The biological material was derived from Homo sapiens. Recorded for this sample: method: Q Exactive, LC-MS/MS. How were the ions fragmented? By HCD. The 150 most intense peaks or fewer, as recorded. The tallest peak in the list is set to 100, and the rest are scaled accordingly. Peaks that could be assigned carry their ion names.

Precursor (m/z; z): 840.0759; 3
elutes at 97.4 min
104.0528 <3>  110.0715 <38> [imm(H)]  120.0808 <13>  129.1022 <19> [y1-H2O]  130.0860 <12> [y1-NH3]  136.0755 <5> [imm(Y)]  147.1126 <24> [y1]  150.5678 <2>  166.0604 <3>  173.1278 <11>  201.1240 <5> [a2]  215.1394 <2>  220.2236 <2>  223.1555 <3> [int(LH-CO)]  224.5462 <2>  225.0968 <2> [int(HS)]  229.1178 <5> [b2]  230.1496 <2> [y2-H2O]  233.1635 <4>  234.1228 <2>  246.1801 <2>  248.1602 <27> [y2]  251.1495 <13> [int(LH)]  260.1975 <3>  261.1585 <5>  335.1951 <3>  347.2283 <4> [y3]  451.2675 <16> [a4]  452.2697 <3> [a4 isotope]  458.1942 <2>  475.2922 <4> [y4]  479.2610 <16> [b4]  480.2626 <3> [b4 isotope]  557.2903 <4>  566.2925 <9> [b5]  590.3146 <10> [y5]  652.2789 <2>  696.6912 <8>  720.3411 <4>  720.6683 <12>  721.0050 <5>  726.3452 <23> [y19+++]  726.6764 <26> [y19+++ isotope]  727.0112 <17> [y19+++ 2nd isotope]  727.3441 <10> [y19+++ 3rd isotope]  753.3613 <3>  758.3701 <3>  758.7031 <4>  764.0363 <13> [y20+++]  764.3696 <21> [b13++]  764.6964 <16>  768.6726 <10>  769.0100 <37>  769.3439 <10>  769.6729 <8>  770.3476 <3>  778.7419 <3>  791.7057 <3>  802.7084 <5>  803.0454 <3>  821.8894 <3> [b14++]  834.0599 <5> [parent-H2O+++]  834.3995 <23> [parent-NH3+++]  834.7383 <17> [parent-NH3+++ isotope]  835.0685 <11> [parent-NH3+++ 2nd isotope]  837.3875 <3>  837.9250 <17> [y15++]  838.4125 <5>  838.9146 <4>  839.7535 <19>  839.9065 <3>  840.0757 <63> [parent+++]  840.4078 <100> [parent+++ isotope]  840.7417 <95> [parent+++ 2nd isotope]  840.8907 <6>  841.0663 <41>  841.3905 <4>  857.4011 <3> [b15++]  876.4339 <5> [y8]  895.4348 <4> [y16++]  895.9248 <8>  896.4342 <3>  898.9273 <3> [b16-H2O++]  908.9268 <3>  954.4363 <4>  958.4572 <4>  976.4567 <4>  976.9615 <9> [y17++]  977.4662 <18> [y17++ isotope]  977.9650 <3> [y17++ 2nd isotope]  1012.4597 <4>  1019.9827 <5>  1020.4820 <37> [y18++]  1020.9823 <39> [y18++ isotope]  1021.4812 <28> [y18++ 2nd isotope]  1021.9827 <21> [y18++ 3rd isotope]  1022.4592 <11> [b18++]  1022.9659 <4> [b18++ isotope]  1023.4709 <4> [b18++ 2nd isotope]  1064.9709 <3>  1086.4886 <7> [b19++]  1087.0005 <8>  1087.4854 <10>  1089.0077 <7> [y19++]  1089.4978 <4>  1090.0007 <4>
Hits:
- LDLHSYDLGIEN[Deamidated]RDATNDQVTK: 0.95
Modified residues: deamidation on N12
Elemental formula: C106H168N30O41
Calculated mass: 2517.1983 Da
Share of listed intensity explained: 71%
Bond coverage: 14 of 21
From protein: Isocitrate dehydrogenase [NADP] cytoplasmic (IDH1, O75874)
Residues: 37-58
Species: Homo sapiens